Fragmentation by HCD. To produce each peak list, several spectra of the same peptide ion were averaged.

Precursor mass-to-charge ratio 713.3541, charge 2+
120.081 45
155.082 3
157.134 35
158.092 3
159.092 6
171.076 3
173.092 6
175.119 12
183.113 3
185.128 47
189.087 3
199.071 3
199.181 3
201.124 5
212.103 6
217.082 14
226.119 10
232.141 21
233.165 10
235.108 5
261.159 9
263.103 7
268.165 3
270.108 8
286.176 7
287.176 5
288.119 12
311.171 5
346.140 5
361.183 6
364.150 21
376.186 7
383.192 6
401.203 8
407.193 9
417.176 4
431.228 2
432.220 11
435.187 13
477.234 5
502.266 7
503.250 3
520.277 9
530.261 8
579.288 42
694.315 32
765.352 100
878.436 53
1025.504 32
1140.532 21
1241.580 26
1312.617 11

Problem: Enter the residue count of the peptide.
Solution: 13 amino acid residues.

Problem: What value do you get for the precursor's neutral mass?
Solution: First m/z − 1.00728, then × 2: 1424.694 Da.

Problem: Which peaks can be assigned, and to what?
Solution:
y1+ 175.119
y2+ 232.141
y3+ 361.183
y4+ 432.220
y5+ 579.288
y6+ 694.315
y7+ 765.352
y8+ 878.436
y9+ 1025.504
y10+ 1140.532
y11+ 1241.580
y12+ 1312.617
b2+ 185.128
b3+ 286.176
b4+ 401.203
y1-NH3+ 158.092
b3-H2O+ 268.165
b5-H2O+ 530.261
a2+ 157.134
int. AT-H2O 155.082
int. AT 173.092
int. TD-CO 189.087
int. TD-H2O 199.071
int. TD 217.082
int. FI-CO 233.165
int. DF-CO 235.108
int. FI 261.159
int. DF 263.103
int. ATD-H2O 270.108
int. ATD 288.119
int. TDF-H2O 346.140
int. TDF 364.150
int. DFI 376.186
int. ATDF 435.187
int. TDFI 477.234
Imm-F 120.081

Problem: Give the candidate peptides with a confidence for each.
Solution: IATDFIADFAEGR (near certain)

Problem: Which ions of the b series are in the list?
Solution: b2, b3 and b4.

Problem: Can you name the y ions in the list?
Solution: y1, y2, y3, y4, y5, y6, y7, y8, y9, y10, y11 and y12.